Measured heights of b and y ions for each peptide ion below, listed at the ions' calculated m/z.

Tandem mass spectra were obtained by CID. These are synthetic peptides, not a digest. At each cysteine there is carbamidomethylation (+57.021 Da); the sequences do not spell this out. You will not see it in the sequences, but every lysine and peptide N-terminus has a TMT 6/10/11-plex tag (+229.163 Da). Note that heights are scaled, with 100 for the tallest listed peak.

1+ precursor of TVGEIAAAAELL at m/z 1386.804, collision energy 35
430.286;3% (b2),
487.308;3% (b3),
616.350;29% (b4),
729.434;31% (b5),
800.472;45% (b6),
871.509;55% (b7),
942.546;66% (b8),
1013.583;50% (b9),
1142.625;100% (b10),
1255.710;69% (b11)

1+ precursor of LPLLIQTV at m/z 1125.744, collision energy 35
343.254;15% (b1),
440.307;4% (b2),
553.391;34% (b3),
666.475;96% (b4),
779.559;100% (b5),
783.497;43% (y7),
907.618;80% (b6),
1008.665;77% (b7)

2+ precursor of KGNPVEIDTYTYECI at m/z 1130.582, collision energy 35
421.175;2% (y3),
584.238;2% (y4),
587.428;5% (b1),
598.874;10% (b7++),
644.450;2% (b2),
656.387;51% (b8++),
685.286;10% (y5),
706.911;18% (b9++),
758.492;27% (b3),
788.443;25% (b10++),
838.967;30% (b11++),
848.349;2% (y6),
855.545;4% (b4),
920.498;17% (b12++),
949.397;5% (y7),
954.614;19% (b5),
985.020;100% (b13++),
1065.035;50% (b14++),
1083.656;32% (b6),
1177.508;2% (y9),
1196.740;28% (b7),
1306.551;1% (y10),
1311.767;38% (b8),
1412.815;9% (b9),
1502.672;3% (y12),
1575.878;15% (b10),
1676.926;5% (b11),
1839.989;3% (b12),
1969.032;4% (b13)

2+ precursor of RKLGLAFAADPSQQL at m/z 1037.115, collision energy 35
572.304;11% (y5),
622.916;2% (b7++),
658.434;4% (b8++),
693.953;4% (b9++),
743.529;8% (b2),
751.466;100% (b10++),
907.538;4% (b13++),
971.567;17% (b14++),
1097.756;2% (b6),
1244.824;2% (b7),
1315.861;1% (b8),
1386.899;2% (b9),
1501.926;35% (b10)

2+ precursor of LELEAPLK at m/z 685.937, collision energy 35
343.254;21% (b1),
376.276;30% (y1),
472.297;55% (b2),
489.360;5% (y2),
585.381;33% (b3),
586.413;100% (y3),
657.450;66% (y4),
714.424;77% (b4),
785.461;65% (b5),
786.492;57% (y5),
882.513;4% (b6),
899.576;33% (y6),
995.597;11% (b7),
1028.619;26% (y7)

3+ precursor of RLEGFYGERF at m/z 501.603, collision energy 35
166.086;8% (y1),
193.639;15% (b1++),
226.119;1% (y3++),
250.181;5% (b2++),
314.703;55% (b3++),
322.187;51% (y2),
336.161;14% (y5++),
343.213;21% (b4++),
386.271;5% (b1),
409.695;4% (y6++),
416.748;22% (b5++),
438.206;4% (y7++),
451.230;11% (y3),
508.251;51% (y4),
526.790;36% (b7++),
591.311;100% (b8++),
628.398;4% (b3),
669.362;27% (b9++),
671.315;64% (y5),
685.419;3% (b4),
818.383;10% (y6),
832.488;7% (b5),
875.405;25% (y7),
1004.447;1% (y8),
1052.573;1% (b7),
1117.531;1% (y9)

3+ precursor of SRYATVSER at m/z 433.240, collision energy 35
175.119;47% (y1),
237.155;29% (b2++),
245.635;2% (y4++),
296.158;6% (y5++),
304.162;9% (y2),
317.202;5% (b1),
318.687;5% (b3++),
331.677;2% (y6++),
354.206;6% (b4++),
391.194;45% (y3),
404.729;16% (b5++),
413.209;12% (y7++),
454.264;18% (b6++),
473.303;3% (b2),
490.262;27% (y4),
491.259;8% (y8++),
497.780;49% (b7++),
562.301;100% (b8++),
591.310;28% (y5),
662.347;11% (y6),
707.404;2% (b4),
808.451;2% (b5),
825.410;9% (y7),
907.520;1% (b6),
994.552;2% (b7)

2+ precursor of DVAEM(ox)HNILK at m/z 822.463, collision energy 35
345.197;4% (b1),
376.276;6% (y1),
444.266;2% (b2),
489.360;6% (y2),
515.303;3% (b3),
602.444;3% (y3),
644.345;7% (b4),
650.368;3% (y9++),
716.487;5% (y4),
791.381;100% (b5),
853.546;4% (y5),
928.440;2% (b6),
1000.581;3% (y6),
1042.483;2% (b7),
1129.624;1% (y7),
1155.567;3% (b8),
1200.661;2% (y8),
1268.651;4% (b9),
1299.729;3% (y9)

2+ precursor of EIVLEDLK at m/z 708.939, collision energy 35
359.213;40% (b1),
376.276;34% (y1),
472.297;41% (b2),
473.295;6% (y6++),
489.360;100% (y2),
571.365;75% (b3),
604.387;35% (y3),
684.449;34% (b4),
733.429;29% (y4),
813.492;28% (b5),
846.513;63% (y5),
928.519;97% (b6),
945.582;40% (y6),
1041.603;18% (b7),
1058.666;34% (y7)

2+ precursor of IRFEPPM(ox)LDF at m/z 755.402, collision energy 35
281.113;1% (y2),
343.254;1% (b1),
436.763;2% (b5++),
485.290;4% (b6++),
499.355;3% (b2),
558.807;16% (b7++),
615.349;12% (b8++),
638.285;3% (y5),
646.424;5% (b3),
672.863;100% (b9++),
735.338;40% (y6),
775.466;61% (b4),
872.519;5% (b5),
1116.607;4% (b7),
1167.550;2% (y9),
1229.691;1% (b8)

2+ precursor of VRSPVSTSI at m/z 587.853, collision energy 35
219.134;22% (y2),
320.182;6% (y3),
329.239;11% (b1),
384.750;28% (b5++),
428.266;22% (b6++),
478.790;72% (b7++),
485.340;17% (b2),
522.306;100% (b8++),
572.372;44% (b3),
603.335;17% (y6),
690.367;6% (y7),
768.493;33% (b5),
846.468;17% (y8),
855.525;22% (b6),
956.573;22% (b7),
1043.605;11% (b8)